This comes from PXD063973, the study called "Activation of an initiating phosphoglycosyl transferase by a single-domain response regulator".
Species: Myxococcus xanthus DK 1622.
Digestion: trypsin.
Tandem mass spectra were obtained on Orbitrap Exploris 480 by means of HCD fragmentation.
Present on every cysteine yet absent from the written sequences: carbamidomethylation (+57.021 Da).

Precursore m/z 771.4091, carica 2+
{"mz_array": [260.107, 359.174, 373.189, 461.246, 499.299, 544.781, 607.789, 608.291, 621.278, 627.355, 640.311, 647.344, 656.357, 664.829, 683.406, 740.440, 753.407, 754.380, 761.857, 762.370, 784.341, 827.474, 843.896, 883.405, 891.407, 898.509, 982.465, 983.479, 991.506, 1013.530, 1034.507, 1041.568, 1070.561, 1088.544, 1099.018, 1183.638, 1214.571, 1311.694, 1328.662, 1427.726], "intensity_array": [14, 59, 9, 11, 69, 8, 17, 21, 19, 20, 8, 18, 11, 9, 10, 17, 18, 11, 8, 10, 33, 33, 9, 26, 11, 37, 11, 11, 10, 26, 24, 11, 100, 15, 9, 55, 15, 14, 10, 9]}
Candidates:
* VMQLGDASLQPVQR (99%)
Modifications: none
Formula: C65H112N20O21S
Calculated mass: 1540.8032 Da
Matched intensity: 58%
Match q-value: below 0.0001
From protein: Adenylate/guanylate cyclase domain protein (MXAN_1134, Q1DD79)
Species: Myxococcus xanthus
Peak annotations:
499.30: y4
627.36: y5 +Q
740.44: y6 +L
827.47: y7 +S
898.51: y8 +A
1013.53: y9 +D
1070.56: y10 +G
1183.64: y11 +L
1311.69: y12 +Q
656.36: y12^2+
359.17: b3 +VMQ
647.34: y12-H2O^2+
260.11: int(MQ)
373.19: int(MQL)
Probably co-isolated: IESQVQRDEELVVYCAGGTR, charge 3, m/z 770.38; its peaks: y5 461.25, y6 621.28, y7 784.34, y8 883.41